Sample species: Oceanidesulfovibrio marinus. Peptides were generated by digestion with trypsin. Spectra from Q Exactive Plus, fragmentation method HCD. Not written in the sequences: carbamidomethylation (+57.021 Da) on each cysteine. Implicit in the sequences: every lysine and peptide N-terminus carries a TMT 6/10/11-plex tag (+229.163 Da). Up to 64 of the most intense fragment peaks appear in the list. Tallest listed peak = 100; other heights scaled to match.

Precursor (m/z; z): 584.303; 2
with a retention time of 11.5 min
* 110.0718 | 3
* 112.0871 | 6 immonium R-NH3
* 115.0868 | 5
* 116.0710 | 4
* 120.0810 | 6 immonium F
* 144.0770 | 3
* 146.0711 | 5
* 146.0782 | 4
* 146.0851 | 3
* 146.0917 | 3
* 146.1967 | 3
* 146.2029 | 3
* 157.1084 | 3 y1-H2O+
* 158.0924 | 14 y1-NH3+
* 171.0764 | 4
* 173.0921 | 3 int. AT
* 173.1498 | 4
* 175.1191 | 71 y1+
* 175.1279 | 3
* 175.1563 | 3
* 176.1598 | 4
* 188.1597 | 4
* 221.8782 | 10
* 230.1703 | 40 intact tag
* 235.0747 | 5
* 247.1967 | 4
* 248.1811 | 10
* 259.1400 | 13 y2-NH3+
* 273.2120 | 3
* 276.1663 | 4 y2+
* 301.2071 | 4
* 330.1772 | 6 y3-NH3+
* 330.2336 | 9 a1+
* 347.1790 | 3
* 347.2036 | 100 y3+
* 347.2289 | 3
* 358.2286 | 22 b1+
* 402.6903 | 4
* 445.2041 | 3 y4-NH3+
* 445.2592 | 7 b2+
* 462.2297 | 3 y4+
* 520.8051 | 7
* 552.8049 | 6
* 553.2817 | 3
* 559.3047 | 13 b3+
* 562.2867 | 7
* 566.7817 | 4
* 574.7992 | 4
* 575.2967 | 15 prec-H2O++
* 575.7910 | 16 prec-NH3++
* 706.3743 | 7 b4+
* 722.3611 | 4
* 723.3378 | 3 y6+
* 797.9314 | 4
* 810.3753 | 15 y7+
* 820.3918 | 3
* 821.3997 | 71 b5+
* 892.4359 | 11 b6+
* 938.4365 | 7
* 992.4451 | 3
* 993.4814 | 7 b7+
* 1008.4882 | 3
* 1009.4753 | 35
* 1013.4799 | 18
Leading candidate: QSNFDATR, probability 0.99
Formula: C46[13C]4H79N14[15N]O17
Intensity explained: 69%
Bonds covered: 7 of 7
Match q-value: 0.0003
Source protein: Polyribonucleotide nucleotidyltransferase (pnp, A0ABX6NLN8)
Precursor neutral mass: 1166.591 Da
Order not fixed by the main ion series: none